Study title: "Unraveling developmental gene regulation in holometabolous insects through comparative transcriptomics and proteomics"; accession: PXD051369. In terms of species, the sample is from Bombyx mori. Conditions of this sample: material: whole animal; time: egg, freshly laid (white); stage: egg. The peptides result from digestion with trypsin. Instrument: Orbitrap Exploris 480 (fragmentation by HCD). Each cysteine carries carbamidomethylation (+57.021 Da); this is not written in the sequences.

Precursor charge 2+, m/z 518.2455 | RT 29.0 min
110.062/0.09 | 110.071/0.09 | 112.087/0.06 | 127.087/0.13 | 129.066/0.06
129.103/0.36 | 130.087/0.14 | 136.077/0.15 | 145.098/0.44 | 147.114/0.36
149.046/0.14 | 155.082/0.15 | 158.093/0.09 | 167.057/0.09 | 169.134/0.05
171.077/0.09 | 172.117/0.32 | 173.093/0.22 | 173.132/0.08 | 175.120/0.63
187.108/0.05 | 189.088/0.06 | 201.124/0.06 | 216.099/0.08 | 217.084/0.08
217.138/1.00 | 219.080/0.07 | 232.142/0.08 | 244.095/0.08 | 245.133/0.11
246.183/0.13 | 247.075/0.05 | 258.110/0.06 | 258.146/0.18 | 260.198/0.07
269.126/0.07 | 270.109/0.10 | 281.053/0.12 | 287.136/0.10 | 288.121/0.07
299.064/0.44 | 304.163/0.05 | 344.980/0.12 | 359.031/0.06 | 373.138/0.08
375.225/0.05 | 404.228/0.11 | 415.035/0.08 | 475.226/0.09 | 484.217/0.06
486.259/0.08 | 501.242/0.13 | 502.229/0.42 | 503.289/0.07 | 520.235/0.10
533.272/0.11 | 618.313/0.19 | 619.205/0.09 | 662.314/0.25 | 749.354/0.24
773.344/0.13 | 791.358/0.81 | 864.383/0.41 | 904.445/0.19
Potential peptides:
1) MIEEETQR, probability 99%
Modified residues: none
Formula: C41H70N12O17S
Mass error: +6.0 ppm
Backbone bonds with an ion: 6 of 7
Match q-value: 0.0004
Protein match: Uncharacterized protein (A0A8R2AMI4)
Position in protein: 265-272
Organism: Bombyx mori
Neutral mass: 1034.476 Da
Order taken from the database: T6-Q7
Peak labels: 112.087 [imm R-NH3]; 158.093 [y1-NH3]; 175.120 [y1]; 217.138 [a2]; 245.133 [b2]; 404.228 [y3]; 533.272 [y4]; 662.314 [y5]; 773.344 [y6-H2O]; 791.358 [y6]; 904.445 [y7]